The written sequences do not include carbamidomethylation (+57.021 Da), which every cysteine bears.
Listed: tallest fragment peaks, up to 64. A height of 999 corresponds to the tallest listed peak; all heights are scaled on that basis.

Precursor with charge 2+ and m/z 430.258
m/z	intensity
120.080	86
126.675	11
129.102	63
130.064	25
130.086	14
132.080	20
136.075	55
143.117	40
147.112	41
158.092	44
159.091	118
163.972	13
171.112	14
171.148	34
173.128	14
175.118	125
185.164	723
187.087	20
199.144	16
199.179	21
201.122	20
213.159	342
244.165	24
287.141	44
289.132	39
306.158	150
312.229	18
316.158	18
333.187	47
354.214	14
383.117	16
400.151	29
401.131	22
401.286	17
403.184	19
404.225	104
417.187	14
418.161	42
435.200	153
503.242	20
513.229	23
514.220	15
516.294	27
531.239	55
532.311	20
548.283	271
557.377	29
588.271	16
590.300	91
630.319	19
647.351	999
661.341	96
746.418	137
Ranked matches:
1. LVVLEMR (0.99)
Molecular formula: C38H70N10O10S; Calculated monoisotopic mass: 858.4997 Da; Share of listed intensity explained: 69%; Protein: Proteasome activator complex subunit 3 (psme-3, Q95PZ7); Position in protein: 213-219; Taxon: Caenorhabditis elegans; Precursor neutral mass: 858.501 Da
Annotation: 158.092 is y1-NH3; 171.148 is internal-VV-CO; 175.118 is y1; 185.164 is a2; 199.144 is internal-VV; 213.159 is b2; 289.132 is y2-NH3; 306.158 is y2; 312.229 is b3; 417.187 is y3-H2O; 435.200 is y3; 548.283 is y4; 630.319 is y5-NH3; 647.351 is y5; 746.418 is y6

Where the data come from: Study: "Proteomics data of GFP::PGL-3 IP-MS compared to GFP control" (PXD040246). The sample comes from Caenorhabditis elegans. Sample details: material: embryos; treatment: heat stress (26 °C); extract: GFP-Trap immunoprecipitation. Proteins were proteolysed with trypsin. Fragment spectra were generated by HCD and measured on Orbitrap Exploris 480.